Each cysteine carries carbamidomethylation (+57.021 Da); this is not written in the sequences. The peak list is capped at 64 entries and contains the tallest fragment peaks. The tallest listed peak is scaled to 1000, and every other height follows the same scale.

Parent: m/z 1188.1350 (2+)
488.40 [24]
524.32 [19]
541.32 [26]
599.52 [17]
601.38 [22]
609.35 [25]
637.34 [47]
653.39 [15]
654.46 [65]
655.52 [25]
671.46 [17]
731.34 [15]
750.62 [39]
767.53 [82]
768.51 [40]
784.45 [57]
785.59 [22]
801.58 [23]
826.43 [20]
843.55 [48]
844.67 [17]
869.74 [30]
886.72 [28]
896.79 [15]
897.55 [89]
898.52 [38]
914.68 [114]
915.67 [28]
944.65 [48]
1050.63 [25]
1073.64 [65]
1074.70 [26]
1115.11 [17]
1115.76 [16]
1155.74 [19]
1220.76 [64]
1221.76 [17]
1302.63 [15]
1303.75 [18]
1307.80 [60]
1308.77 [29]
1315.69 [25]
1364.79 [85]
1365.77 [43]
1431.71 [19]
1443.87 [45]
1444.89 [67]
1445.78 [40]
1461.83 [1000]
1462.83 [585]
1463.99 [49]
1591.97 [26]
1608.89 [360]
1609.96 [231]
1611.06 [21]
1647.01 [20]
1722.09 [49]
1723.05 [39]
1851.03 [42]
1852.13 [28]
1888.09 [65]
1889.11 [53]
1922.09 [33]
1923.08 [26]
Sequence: NLILAEIFPGSFETNQINQVK [high]
Modifications: none
Theoretical neutral mass: 2374.2533 Da
Mass error: +0.9 ppm
Matched intensity: 88%
Bonds covered: 14 of 20
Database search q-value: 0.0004
Source protein: Leucine-rich repeat domain-containing protein (mhp555, Q600A1)
Protein positions: 218-238
Neutral mass: 2374.255 Da
Labelled peaks:
ion	m/z
y(4)	488.40
y(5)	601.38
y(7)	843.55
y(8)	944.65
y(9)	1073.64
y(10)	1220.76
y(11)	1307.80
y(12)	1364.79
y(13)	1461.83
y(14)	1608.89
y(15)	1722.09
y(16)	1851.03
y(17)	1922.09
b(6)	654.46
b(7)	767.53
b(8)	914.68
b(11)	1155.74
b(15)	1647.01
b(17)	1888.09
y(13)-H2O	1443.87
y(13)-NH3	1444.89
y(14)-NH3	1591.97
b(6)-NH3	637.34
b(7)-NH3	750.62
b(8)-NH3	897.55
b(10)-H2O	1050.63
a(8)	886.72
b(6) 13C	655.52
b(7) 13C	768.51
y(7) 13C	844.67
b(8)-NH3 13C	898.52
b(8) 13C	915.67
y(10) 13C	1221.76
y(11) 13C	1308.77
y(12) 13C	1365.77
y(13)-NH3 13C	1445.78
y(13) 13C	1462.83
y(14) 13C	1609.96
y(15) 13C	1723.05
y(16) 13C	1852.13
b(17) 13C	1889.11
y(17) 13C	1923.08

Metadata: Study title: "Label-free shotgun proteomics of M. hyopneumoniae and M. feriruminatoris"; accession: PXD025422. The study covers Mesomycoplasma hyopneumoniae 232 and Mycoplasma feriruminatoris. Recorded for this sample: strain: 232; material: cells; medium: Hayflick medium without glucose with 0.5% sodium pyruvate; time: 48 h growth. Proteins were cut into peptides with trypsin. Spectra were acquired by CID fragmentation; the instrument was LTQ Orbitrap Velos. The fragment scans are low resolution (about ±0.5 m/z).